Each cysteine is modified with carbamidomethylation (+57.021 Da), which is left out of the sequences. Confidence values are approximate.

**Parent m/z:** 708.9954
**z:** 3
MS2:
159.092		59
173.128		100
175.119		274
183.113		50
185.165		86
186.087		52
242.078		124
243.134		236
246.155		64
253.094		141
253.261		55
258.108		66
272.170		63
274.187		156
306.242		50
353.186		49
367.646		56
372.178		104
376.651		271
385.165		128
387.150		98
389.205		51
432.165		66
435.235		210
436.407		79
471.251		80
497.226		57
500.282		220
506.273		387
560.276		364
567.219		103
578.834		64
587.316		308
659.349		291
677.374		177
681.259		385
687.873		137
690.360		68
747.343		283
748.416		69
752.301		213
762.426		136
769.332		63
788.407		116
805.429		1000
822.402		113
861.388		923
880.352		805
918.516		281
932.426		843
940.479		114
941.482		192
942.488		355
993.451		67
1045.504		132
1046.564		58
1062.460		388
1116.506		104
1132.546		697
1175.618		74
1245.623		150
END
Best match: DHAGGENAQISLANCSPEVR, 0.99
Modified residues: only the fixed ones
Elemental formula: C85H137N29O33S
Monoisotopic mass: 2123.9654 Da
Matched intensity: 53%
Cleavages seen: 14 of 19
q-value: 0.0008
Source protein: STAS-domain containing protein PA14_20770 (PA14_20770, Q02QI1)
Residues: 67-86
Measured neutral mass: 2123.964 Da
Annotated peaks: {"y1": 175.119, "y2": 274.187, "y4": 500.282, "y5": 587.316, "y6": 747.343, "y7": 861.388, "y8": 932.426, "y9": 1045.504, "y10": 1132.546, "y11": 1245.623, "b2": 253.094, "b6": 567.219, "b7": 681.259, "b8": 752.301, "b8^2": 376.651, "b9": 880.352, "b10": 993.451, "b10^2": 497.226, "b8-H2O^2": 367.646, "b9-NH3^2": 432.165, "b11-H2O": 1062.460, "int NA": 186.087}

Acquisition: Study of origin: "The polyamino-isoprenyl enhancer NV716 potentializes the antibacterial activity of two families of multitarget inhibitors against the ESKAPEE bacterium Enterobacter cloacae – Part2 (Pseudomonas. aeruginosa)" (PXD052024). The sample originates from Pseudomonas aeruginosa BWHPSA046. Sample conditions: strain: PAO1; material: total cell lysate; extract: streptavidin enrichment of desthiobiotin-clicked proteins. Enzyme: trypsin. Spectrometer: Q Exactive Plus. Fragments with a clear isotope pattern were recalculated as singly charged ions.